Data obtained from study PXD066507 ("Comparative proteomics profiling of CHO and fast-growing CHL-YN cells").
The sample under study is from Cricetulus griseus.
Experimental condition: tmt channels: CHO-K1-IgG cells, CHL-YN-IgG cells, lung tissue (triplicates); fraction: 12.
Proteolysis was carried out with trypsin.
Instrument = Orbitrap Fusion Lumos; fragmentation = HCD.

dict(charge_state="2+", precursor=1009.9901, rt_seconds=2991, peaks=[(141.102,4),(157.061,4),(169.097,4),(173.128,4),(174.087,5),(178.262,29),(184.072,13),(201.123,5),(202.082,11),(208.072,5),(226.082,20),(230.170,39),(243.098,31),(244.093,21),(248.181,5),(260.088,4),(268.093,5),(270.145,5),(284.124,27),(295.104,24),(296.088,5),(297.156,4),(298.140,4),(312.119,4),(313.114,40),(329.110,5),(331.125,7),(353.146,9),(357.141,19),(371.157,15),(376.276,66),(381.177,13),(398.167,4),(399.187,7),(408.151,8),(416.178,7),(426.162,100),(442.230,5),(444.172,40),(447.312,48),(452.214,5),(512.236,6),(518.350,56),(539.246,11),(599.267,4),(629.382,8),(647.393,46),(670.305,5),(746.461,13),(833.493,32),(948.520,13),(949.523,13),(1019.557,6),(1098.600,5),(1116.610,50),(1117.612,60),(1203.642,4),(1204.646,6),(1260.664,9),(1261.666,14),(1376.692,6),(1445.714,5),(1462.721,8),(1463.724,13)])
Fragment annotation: {"141.102": "PA-CO internal", "169.097": "PA internal", "173.128": "SL-CO internal", "174.087": "NS-CO internal", "184.072": "NS-H2O internal", "201.123": "SL internal", "202.082": "NS internal", "226.082": "EN-H2O internal", "230.170": "intact tag", "243.098": "b2+", "244.093": "EN internal", "260.088": "SDG internal", "284.124": "PAD internal", "313.114": "ENS-H2O internal", "331.125": "ENS internal", "357.141": "b3+", "371.157": "SPAD internal", "376.276": "y1+", "416.178": "a4+", "426.162": "b4-H2O+", "444.172": "b4+", "447.312": "y2+", "518.350": "y3+", "539.246": "b5-H2O+", "599.267": "PADSVE internal", "629.382": "y4-H2O+", "647.393": "y4+", "746.461": "y5+", "833.493": "y6+", "948.520": "y7+", "949.523": "y7+ M+1", "1019.557": "y8+", "1098.600": "y9-H2O+", "1116.610": "y9+", "1117.612": "y9+ M+1", "1203.642": "y10+", "1204.646": "y10+ M+1", "1260.664": "y11+", "1261.666": "y11+ M+1", "1462.721": "y13+", "1463.724": "y13+ M+1"}
Interpretation: (ac)-AENSLSDGSPADSVEAAK(tmt) (confidence 99%)
Modifications: acetylation on the N-terminus and a TMT 6/10/11-plex tag on K18; Chemical formula: C80[13C]4H136N21[15N]O35; Calculated mass: 2017.9643 Da; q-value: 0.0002; Observed mass: 2017.966 Da; Residues whose order the peaks leave open: A1-E2, S6-D7